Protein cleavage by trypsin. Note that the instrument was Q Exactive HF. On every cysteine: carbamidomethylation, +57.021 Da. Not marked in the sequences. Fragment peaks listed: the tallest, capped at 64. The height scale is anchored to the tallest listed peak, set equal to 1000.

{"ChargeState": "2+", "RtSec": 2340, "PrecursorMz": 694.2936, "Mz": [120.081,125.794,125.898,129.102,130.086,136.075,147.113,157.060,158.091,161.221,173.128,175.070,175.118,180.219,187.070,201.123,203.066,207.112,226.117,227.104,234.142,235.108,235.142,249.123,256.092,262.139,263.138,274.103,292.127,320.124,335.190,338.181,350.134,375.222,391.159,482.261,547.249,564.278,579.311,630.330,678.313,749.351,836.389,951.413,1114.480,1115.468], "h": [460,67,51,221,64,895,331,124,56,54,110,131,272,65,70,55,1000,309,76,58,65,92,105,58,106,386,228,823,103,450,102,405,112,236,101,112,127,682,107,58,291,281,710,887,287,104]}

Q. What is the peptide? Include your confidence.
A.
* SDAYDSANPEYR (0.99)

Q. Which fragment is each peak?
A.
136.075	immonium Y
158.091	y1-NH3+
175.070	a2+
175.118	y1+
187.070	int(DA)
203.066	b2+
207.112	int(AY-CO)
227.104	int(PE)
235.108	int(AY)
256.092	b3-H2O+
274.103	b3+
338.181	y2+
350.134	int(DAY)
547.249	y4-NH3+
564.278	y4+
678.313	y5+
749.351	y6+
836.389	y7+
951.413	y8+
1114.480	y9+